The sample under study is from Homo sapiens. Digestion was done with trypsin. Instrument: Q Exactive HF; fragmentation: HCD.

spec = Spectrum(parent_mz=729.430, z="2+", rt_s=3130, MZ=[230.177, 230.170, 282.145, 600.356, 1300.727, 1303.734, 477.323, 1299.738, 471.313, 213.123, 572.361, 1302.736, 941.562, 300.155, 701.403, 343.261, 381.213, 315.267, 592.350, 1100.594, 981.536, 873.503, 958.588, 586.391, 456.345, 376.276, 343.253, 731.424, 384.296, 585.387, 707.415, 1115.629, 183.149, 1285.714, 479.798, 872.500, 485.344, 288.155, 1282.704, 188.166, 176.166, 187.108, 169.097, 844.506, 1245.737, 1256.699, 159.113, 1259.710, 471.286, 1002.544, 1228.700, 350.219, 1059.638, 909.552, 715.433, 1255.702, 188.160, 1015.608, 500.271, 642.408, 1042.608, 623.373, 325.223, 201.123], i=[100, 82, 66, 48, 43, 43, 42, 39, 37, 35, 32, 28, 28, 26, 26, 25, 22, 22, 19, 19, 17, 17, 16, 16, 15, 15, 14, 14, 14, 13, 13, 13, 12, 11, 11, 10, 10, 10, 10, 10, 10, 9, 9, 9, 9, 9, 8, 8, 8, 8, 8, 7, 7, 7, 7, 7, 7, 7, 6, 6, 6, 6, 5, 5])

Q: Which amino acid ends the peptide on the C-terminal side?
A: Lysine, symbol K.

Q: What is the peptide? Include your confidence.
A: (ac)-AVSVTPIRDTK(tmt), 99%

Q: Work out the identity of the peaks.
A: b2+ at 213.123 | whole tag at 230.170 | b3-H2O+ at 282.145 | internal-SVT at 288.155 | b3+ at 300.155 | y1+ at 376.276 | b4-H2O+ at 381.213 | y6-NH3++ at 471.286 | y2+ at 477.323 | y6++ at 479.798 | b5+ at 500.271 | y3+ at 592.350 | y9++ at 623.373 | y4-NH3+ at 731.424 | y5-NH3+ at 844.506 | y6-NH3+ at 941.562 | y6+ at 958.588 | b9+ at 981.536 | y7-NH3+ at 1042.608 | y7+ at 1059.638 | y9-NH3+ at 1228.700 | y9+ at 1245.737

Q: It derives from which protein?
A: Muscleblind-like protein 1 (MBNL1, Q9NR56), residues 2 to 12.

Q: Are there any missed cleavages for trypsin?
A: n = 1; after R8.

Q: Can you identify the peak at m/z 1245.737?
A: m/z 1245.737 is assigned as y9+, that is, the last 9 residues (SVTPIRDTK), charge 1+.

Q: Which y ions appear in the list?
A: y1, y2, y3, y6, y7 and y9.